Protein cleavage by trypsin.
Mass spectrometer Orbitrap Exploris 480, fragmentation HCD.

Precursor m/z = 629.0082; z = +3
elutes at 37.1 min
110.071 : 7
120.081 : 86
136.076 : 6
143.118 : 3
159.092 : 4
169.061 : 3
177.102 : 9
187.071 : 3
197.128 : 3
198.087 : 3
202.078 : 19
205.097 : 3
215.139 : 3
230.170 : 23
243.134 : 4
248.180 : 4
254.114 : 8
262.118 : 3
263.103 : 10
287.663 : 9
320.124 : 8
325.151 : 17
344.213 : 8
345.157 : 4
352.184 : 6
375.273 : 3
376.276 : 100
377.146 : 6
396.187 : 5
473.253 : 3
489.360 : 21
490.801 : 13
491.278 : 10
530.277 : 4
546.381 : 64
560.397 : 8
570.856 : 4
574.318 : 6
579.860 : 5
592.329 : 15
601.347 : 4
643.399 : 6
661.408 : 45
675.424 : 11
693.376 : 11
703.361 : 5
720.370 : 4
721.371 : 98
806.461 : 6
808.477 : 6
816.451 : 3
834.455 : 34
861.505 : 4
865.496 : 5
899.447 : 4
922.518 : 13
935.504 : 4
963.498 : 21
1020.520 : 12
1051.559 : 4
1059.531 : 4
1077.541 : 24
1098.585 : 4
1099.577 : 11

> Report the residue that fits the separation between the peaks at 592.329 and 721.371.
Between the peaks lies a gap of 129.042, matching glutamate (E), for which the residue mass is 129.043.

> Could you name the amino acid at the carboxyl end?
K, lysine.

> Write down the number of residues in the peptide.
The peptide is 13 residues long.

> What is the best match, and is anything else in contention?
(+229.16)-NFTEIEGGFN(+0.98)GIK(+229.16)
Confidence in the match: 0.99

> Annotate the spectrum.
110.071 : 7 [?]
120.081 : 86 [Imm-F]
136.076 : 6 [?]
143.118 : 3 [?]
159.092 : 4 [?]
169.061 : 3 [internal EG-H2O]
177.102 : 9 [internal GF-CO]
187.071 : 3 [internal EG]
197.128 : 3 [?]
198.087 : 3 [?]
202.078 : 19 [?]
205.097 : 3 [internal GF]
215.139 : 3 [internal EI-CO]
230.170 : 23 [whole tag]
243.134 : 4 [internal EI]
248.180 : 4 [?]
254.114 : 8 [?]
262.118 : 3 [internal GGF]
263.103 : 10 [internal FN(+0.98)]
287.663 : 9 [?]
320.124 : 8 [internal GFN(+0.98)]
325.151 : 17 [?]
344.213 : 8 [b1]
345.157 : 4 [?]
352.184 : 6 [?]
375.273 : 3 [?]
376.276 : 100 [y1]
377.146 : 6 [internal GGFN(+0.98)]
396.187 : 5 [?]
473.253 : 3 [?]
489.360 : 21 [y2]
490.801 : 13 [?]
491.278 : 10 [b2]
530.277 : 4 [?]
546.381 : 64 [y3]
560.397 : 8 [?]
570.856 : 4 [?]
574.318 : 6 [b3-H2O]
579.860 : 5 [?]
592.329 : 15 [b3]
601.347 : 4 [?]
643.399 : 6 [y4-H2O]
661.408 : 45 [y4]
675.424 : 11 [?]
693.376 : 11 [a4]
703.361 : 5 [b4-H2O]
720.370 : 4 [?]
721.371 : 98 [b4]
806.461 : 6 [a5]
808.477 : 6 [y5]
816.451 : 3 [b5-H2O]
834.455 : 34 [b5]
861.505 : 4 [?]
865.496 : 5 [y6]
899.447 : 4 [?]
922.518 : 13 [y7]
935.504 : 4 [a6]
963.498 : 21 [b6]
1020.520 : 12 [b7]
1051.559 : 4 [y8]
1059.531 : 4 [b8-H2O]
1077.541 : 24 [b8]
1098.585 : 4 [?]
1099.577 : 11 [?]